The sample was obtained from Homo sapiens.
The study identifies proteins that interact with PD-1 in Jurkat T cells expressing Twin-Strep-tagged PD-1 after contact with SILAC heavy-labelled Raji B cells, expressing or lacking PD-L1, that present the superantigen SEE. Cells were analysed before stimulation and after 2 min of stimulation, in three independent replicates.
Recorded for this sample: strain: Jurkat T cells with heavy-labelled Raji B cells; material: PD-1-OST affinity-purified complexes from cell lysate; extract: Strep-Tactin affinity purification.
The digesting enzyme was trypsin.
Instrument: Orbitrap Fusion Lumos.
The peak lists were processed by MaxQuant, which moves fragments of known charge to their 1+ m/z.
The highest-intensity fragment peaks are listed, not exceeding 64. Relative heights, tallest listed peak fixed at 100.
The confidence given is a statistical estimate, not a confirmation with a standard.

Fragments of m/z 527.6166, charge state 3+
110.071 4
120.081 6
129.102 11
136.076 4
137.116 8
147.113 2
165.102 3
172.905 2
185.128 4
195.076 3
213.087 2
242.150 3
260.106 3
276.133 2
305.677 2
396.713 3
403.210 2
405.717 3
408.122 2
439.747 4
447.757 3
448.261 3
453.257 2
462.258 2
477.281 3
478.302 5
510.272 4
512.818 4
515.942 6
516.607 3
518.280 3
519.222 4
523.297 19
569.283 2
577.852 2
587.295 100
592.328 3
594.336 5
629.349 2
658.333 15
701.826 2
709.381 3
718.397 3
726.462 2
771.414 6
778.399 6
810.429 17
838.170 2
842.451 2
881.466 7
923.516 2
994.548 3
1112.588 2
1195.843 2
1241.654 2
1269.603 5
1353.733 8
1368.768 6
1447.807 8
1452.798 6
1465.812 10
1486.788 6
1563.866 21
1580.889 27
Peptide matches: {"MQK[Label:13C(6)15N(2)]EITALAPSTM[Oxidation]K[Label:13C(6)15N(2)]": 0.80}
Precursor neutral mass: 1579.828 Da
Ions assigned: 137.12 -> y1-H2O; 260.11 -> b2; 396.71 -> b7-H2O(2+); 403.21 -> y3; 405.72 -> b7(2+); 453.26 -> b8-H2O(2+); 462.26 -> b8(2+); 523.30 -> y5-CH4SO; 569.28 -> y5-H2O; 587.30 -> y5; 594.34 -> y6-CH4SO; 658.33 -> y6; 771.41 -> y7; 810.43 -> b7; 842.45 -> y8; 923.52 -> b8; 994.55 -> b9